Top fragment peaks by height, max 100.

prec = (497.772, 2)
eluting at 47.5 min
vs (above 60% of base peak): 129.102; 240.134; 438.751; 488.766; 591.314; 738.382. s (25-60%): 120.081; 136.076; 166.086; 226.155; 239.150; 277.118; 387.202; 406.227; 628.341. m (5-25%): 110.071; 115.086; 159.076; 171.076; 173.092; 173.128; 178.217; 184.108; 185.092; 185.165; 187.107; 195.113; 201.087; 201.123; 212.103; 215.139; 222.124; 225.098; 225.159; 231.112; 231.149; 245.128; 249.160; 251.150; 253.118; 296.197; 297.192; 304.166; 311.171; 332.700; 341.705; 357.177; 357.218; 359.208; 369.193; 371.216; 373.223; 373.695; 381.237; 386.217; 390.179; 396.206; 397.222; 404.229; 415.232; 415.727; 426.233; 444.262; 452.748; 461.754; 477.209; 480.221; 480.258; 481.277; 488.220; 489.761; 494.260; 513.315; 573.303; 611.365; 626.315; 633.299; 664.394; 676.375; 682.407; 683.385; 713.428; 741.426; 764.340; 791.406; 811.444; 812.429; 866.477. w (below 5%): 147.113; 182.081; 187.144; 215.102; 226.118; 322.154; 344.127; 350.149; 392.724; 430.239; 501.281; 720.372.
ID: QKFPKAEF (prob. 99%)
Calculated monoisotopic mass: 993.5284 Da
Backbone bonds with an ion: 5 of 7
Species: Bos taurus
Neutral mass: 993.529 Da
Residues whose order the peaks leave open: K5-E7
Ion assignments:
- 488.766: precursor-18^2+
- 591.314: y(5)
- 738.382: y(6)
- 240.134: b(2)-17
- 120.081: imm F
- 239.150: b(2)-18
- 166.086: y(1)
- 277.118: y(2)-18
- 226.155: int PK
- 406.227: b(7)-18^2+
- 387.202: b(3)-17
- 812.429: b(7)-17
- 573.303: y(5)-18
- 201.087: int AE
- 494.260: y(4)
- 426.233: int PKAE
- 444.262: int FPKA
- 373.223: int KFP
- 415.232: b(7)^2+
- 386.217: b(3)-18
- 404.229: b(3)
- 683.385: b(6)-17
- 682.407: b(6)-18
- 297.192: int PKA
- 866.477: y(7)
- 341.705: b(6)-18^2+
- 811.444: b(7)-18
- 173.092: int AE-28
- 611.365: b(5)-18
- 245.128: int FP
- 501.281: b(4)
- 720.372: y(6)-18

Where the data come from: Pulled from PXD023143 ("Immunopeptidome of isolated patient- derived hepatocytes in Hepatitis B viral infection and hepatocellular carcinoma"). The sample was obtained from Homo sapiens. Experimental condition: extract: HLA-I bound peptides (immunoprecipitation). Peptides analyzed as is, no protease digest. Precursors were fragmented using HCD; instrument: Orbitrap Fusion Lumos.